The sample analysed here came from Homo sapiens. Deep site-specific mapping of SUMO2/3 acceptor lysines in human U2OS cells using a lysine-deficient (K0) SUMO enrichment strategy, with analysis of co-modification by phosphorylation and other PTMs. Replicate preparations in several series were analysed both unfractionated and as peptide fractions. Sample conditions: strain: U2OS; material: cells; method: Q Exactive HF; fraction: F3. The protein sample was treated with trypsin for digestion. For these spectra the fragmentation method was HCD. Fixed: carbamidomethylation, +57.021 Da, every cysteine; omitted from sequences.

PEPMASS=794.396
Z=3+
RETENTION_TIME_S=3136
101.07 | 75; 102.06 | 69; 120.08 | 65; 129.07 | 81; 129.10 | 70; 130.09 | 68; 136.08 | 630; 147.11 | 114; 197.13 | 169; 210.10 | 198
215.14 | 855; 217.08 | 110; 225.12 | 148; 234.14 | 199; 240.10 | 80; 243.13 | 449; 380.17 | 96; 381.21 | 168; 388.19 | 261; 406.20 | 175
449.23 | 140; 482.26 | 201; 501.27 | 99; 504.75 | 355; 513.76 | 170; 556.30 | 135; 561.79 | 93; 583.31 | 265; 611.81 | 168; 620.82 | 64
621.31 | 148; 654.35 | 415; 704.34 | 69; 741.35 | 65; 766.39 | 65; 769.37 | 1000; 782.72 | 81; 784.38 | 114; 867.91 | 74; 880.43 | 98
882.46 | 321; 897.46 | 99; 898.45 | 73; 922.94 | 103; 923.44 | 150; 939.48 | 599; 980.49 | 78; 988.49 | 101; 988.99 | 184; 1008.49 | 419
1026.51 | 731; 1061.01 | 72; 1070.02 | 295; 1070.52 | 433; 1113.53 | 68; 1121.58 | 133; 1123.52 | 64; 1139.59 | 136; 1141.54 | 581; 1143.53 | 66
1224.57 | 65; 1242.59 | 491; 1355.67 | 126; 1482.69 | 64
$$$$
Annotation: 147.11 (y1 +K), 234.14 (y2 +S), 381.21 (y3 +F), 482.26 (y4 +T), 583.31 (y5 +T), 654.35 (y6 +A), 769.37 (y7 +D), 882.46 (y8 +L), 939.48 (y9 +G), 1141.54 (y11 +DS), 1242.59 (y12 +T), 867.91 (y16²⁺), 988.49 (y18²⁺ +LQ), 1070.02 (y19²⁺ +Y), 243.13 (b2 +EL), 406.20 (b3 +Y), 898.45 (b7), 1026.51 (b8 +Q), 513.76 (b8²⁺), 1139.59 (b9 +L), 620.82 (b10²⁺ +T), 1355.67 (b11 +D), 129.10 (y1-H2O), 130.09 (y1-NH3), 1123.52 (y11-H2O), 1224.57 (y12-H2O), 922.94 (y17-H2O²⁺), 923.44 (y17-NH3²⁺), 1061.01 (y19-H2O²⁺), 225.12 (b2-H2O), 388.19 (b3-H2O), 501.27 (b4-H2O), 766.39 (b6-H2O), 880.43 (b7-H2O), 1008.49 (b8-H2O), 504.75 (b8-H2O²⁺), 1121.58 (b9-H2O), 561.79 (b9-NH3²⁺), 611.81 (b10-H2O²⁺), 1482.69 (b13-NH3), 741.35 (b13-H2O²⁺), 102.06 (a1), 215.14 (a2), 217.08 (internal-TD), 380.17 (internal-QHN), 101.07 (immonium Q), 120.08 (immonium F), 136.08 (immonium Y), 988.99 (y18²⁺ M+1), 1070.52 (y19²⁺ M+1)
What it could be:
- ELYLQHNQLTDSGLDATTFSK - 99%
Modified residues: none
Theoretical neutral mass: 2380.1547 Da
Explained intensity: 89%
Backbone bonds with an ion: 17 of 20
Taxon: Homo sapiens
Measured neutral mass: 2380.166 Da
Stretches of unproven order: E1-L2, L4-Q5, H6-N7